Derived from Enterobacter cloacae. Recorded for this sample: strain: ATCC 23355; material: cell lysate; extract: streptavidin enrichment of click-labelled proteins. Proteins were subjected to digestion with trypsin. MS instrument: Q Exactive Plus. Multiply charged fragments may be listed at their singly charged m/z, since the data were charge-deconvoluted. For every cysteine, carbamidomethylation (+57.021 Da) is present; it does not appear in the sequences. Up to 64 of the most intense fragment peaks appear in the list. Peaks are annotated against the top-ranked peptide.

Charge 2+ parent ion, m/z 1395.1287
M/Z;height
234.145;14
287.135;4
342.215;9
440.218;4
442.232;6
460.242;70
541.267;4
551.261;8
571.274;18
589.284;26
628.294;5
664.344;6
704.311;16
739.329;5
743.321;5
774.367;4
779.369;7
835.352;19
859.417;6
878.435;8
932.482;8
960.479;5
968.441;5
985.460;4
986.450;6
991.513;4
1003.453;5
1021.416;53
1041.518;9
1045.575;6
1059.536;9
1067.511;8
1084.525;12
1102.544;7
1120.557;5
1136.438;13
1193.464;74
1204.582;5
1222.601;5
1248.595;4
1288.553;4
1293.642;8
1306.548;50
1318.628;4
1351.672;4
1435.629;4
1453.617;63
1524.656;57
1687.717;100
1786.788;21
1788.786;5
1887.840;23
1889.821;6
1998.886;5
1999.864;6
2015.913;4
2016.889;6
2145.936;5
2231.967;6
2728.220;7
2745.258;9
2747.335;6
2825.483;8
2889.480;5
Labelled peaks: y2+ +SK = 234.145, y4+ +PE = 460.242, y5+ +E = 589.284, y6+ +D = 704.311, y7+ +M = 835.352, y9+ +GE = 1021.416, y10+ +D = 1136.438, y11+ +G = 1193.464, y12+ +L = 1306.548, y13+ +F = 1453.617, y14+ +A = 1524.656, y15+ +Y = 1687.717, y16+ +V = 1786.788, y17+ +T = 1887.840, y20+ +SEQ = 2231.967, b3+ +GLK(carb) = 342.215, b7+ = 774.367, b10+ +QTV = 1102.544, y4-H2O+ = 442.232, y5-H2O+ = 571.274, b4-NH3+ = 440.218, b5-NH3+ = 541.267, b6-NH3+ = 628.294, b9-H2O+ = 985.460, b9-NH3+ = 986.450, b10-H2O+ = 1084.525, b12-H2O+ = 1318.628, internal K(carb)D = 287.135
Interpretation: GLK(carb)DTSEQTVYAFLGDGEMDEPESK
Probability: 0.90
Not ruled out: nothing close
Mods: carbamylation on K3
Formula: C118H181N29O47S
Monoisotopic mass: 2788.2385 Da
Matched intensity: 76%
Backbone bonds with an ion: 17 of 24
Measured neutral mass: 2788.243 Da